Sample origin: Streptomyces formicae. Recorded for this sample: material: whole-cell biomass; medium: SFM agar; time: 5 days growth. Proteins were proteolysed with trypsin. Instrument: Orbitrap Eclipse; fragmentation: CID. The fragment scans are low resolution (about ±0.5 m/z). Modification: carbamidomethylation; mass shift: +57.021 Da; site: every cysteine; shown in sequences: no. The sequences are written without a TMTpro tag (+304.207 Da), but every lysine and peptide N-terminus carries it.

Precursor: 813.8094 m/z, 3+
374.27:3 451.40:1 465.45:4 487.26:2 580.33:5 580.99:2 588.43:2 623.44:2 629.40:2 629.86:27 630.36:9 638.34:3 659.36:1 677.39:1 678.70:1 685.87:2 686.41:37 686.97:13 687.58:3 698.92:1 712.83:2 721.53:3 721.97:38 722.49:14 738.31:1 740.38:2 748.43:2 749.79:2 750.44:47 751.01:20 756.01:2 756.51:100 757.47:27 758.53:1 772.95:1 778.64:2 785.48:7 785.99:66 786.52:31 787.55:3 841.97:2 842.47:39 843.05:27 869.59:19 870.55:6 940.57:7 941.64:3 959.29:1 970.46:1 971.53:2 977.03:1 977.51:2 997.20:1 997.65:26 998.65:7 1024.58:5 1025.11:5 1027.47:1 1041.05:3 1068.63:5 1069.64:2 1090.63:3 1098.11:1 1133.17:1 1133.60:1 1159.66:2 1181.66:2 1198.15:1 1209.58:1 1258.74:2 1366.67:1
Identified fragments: 374.27 -> y3 | 487.26 -> y4 | 629.86 -> b9^2+ | 686.41 -> b10^2+ | 721.97 -> b11^2+ | 750.44 -> b12^2+ | 756.01 -> y15^2+ | 756.51 -> y7 | 757.47 -> y7 M+1 | 785.99 -> b13^2+ | 842.47 -> b14^2+ | 869.59 -> y8 | 870.55 -> y8 M+1 | 940.57 -> y9 | 941.64 -> y9 M+1 | 997.65 -> y10 | 998.65 -> y10 M+1 | 1068.63 -> y11 | 1069.64 -> y11 M+1 | 1159.66 -> b8 | 1181.66 -> y12 | 1258.74 -> b9
Peptide: LVAVEIDDVLAGALPATIQAR
ID confidence: firm, 99%
PTMs: only the fixed ones
Theoretical neutral mass: 2438.4069 Da
Matched intensity: 69%
Backbone bonds with an ion: 10 of 20
Neutral mass: 2438.406 Da